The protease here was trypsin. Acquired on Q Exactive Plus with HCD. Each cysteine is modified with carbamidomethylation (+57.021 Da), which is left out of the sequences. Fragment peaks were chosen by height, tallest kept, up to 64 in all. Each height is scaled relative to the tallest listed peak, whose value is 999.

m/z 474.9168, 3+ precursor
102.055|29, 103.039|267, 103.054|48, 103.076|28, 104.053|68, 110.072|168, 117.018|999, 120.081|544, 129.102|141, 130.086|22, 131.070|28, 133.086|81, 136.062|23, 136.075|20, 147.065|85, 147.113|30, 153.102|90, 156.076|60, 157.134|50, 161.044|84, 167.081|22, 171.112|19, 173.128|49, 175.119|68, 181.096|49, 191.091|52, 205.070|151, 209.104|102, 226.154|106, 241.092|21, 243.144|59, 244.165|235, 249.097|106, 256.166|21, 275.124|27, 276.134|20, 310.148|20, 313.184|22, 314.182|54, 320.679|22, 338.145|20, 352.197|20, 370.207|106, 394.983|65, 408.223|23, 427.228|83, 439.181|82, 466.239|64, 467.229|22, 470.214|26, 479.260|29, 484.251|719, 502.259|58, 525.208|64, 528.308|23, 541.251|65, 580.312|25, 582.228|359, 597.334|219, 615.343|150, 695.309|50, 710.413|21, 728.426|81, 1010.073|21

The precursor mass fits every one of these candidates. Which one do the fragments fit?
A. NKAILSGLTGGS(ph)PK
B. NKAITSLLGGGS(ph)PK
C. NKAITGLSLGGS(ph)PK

Option: B; peptide: NKAITSLLGGGS(ph)PK. Matching b and y ions: 5 for A, 10 for B and 6 for C.

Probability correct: 99%
Fragment ions: y1-H2O+ at 129.102, y1-NH3+ at 130.086, y1+ at 147.113, y2-H2O+ at 226.154, b2+ at 243.144, y2+ at 244.165, y3-H3PO4+ at 313.184, b3+ at 314.182, y4-H3PO4+ at 370.207, y5-H3PO4+ at 427.228, y6-H3PO4+ at 484.251, y5+ at 525.208, b5+ at 528.308, y6+ at 582.228, b6-H2O+ at 597.334, b6+ at 615.343, y7+ at 695.309, b7-H2O+ at 710.413, b7+ at 728.426